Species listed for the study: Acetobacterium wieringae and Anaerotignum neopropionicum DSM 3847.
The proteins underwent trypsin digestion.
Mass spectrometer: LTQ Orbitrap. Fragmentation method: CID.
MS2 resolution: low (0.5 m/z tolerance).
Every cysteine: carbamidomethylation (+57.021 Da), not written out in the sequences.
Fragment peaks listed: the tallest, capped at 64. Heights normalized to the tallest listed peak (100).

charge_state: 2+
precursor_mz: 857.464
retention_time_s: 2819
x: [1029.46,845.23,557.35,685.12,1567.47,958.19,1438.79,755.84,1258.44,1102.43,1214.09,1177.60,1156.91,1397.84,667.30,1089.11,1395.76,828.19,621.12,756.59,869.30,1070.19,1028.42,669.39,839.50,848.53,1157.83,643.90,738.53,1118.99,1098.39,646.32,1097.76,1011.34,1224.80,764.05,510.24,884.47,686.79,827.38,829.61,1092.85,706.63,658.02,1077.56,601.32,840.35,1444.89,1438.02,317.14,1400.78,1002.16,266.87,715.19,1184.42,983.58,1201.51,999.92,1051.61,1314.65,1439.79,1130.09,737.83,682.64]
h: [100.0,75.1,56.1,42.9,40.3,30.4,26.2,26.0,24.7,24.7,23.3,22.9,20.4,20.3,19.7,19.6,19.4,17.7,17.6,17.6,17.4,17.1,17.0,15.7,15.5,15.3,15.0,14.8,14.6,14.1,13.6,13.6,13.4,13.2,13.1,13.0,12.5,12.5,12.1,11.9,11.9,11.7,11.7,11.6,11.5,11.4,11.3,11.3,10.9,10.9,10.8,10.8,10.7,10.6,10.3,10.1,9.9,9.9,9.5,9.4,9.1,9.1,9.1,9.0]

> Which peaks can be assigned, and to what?
- y(5)+, 557.35
- b(6)-H2O+ or y(6)-H2O+, 667.30
- y(6)+ or b(6)+, 685.12
- y(7)-NH3+, 828.19
- y(7)+, 845.23
- prec-H2O++, 848.53
- b(8)+, 869.30
- y(8)+, 958.19
- b(9)-H2O+ or y(9)-H2O+, 1011.34
- y(9)+, 1029.46
- b(13)+, 1438.79
- b(13)+ isotope, 1439.79
- b(14)+, 1567.47

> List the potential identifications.
DLTELLALCQPALEK
Probability correct: 99%

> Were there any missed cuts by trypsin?
No, none.

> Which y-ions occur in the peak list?
y5, y7, y8 and y9.